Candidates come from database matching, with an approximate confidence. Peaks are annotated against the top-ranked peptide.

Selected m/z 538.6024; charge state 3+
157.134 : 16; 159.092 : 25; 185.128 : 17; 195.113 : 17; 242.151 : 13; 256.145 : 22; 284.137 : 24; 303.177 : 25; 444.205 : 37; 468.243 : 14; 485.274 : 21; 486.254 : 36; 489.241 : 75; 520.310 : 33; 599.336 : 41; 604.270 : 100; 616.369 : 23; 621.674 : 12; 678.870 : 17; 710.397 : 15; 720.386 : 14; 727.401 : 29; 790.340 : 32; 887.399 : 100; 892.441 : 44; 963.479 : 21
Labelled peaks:
159.092 imm. W
242.151 int(LQ)
256.145 int(PW-CO)
284.137 int(PW)
303.177 y2
444.205 y7²⁺
468.243 b4-H2O
486.254 b4
489.241 y4
599.336 b5
604.270 y5
727.401 b6
790.340 y6
887.399 y7
Candidate: KVEELQPWDGEQR (prob. 99%)
Calculated mass: 1612.7845 Da
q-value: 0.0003
Organism: Ramazzottius varieornatus
Observed mass: 1612.785 Da
Stretches of unproven order: K1-E4, G10-E11, Q12-R13

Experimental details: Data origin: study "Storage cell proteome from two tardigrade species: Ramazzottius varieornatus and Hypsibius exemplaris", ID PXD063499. Species in the dataset: Ramazzottius varieornatus and Hypsibius exemplaris. Two tardigrade species with different desiccation tolerance were compared by proteomics of their isolated storage cells, aiming to identify protein differences that could explain the tolerance disparity. Storage cells were isolated from starved adult animals of each species. Recorded for this sample: material: storage cells; treatment: starved 48 h. Proteolysis was carried out with trypsin. Fragment spectra were generated by HCD and measured on Orbitrap Exploris 480.